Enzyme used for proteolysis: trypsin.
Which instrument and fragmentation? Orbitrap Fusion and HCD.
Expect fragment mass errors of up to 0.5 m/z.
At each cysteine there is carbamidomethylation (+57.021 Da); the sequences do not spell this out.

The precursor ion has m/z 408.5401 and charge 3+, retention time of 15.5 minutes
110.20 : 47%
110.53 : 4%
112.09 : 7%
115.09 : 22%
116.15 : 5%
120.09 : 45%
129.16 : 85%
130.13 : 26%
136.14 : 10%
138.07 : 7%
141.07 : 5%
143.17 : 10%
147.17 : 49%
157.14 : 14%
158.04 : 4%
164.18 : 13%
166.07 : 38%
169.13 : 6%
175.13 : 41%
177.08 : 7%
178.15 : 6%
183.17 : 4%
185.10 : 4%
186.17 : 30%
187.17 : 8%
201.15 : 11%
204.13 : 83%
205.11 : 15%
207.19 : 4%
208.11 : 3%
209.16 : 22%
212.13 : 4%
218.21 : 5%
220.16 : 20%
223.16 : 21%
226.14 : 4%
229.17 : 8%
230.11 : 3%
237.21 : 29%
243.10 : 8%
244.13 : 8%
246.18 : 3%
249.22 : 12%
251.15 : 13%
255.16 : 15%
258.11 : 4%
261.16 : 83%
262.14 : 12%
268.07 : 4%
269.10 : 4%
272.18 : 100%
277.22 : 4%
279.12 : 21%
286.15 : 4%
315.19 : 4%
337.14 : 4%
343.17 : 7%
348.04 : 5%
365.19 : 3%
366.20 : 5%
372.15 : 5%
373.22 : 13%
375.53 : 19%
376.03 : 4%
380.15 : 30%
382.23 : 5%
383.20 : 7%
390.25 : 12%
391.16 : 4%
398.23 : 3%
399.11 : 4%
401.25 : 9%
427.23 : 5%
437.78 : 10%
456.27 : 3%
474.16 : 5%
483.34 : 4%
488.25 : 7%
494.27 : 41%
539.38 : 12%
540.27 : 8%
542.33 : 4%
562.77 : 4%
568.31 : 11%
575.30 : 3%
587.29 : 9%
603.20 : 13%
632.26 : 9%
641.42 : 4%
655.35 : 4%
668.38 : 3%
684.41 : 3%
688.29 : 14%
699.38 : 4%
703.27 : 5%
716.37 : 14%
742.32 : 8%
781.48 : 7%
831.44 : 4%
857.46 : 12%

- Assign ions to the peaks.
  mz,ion
175.13,y1
272.18,y2
401.25,y3
201.15,y3²⁺
279.12,y4²⁺
380.15,y6²⁺
437.78,y7²⁺
494.27,y8²⁺
237.21,b2
157.14,y1-H2O
255.16,y2-NH3
539.38,y4-H2O
209.16,a2
110.20,imm. H

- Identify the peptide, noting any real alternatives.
  VHLDSDREPR
Confidence: 99%
Could also be: none

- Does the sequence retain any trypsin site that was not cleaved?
  1; cleavage was missed after R7.

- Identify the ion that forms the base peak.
  The ion at m/z 272.18 is y2, corresponding to the last 2 residues (PR), charge 1+.

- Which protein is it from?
  HP domain-containing protein (AB1Y20_017897, A0AB34JQ23), residues 625 to 634.

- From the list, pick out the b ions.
  b2.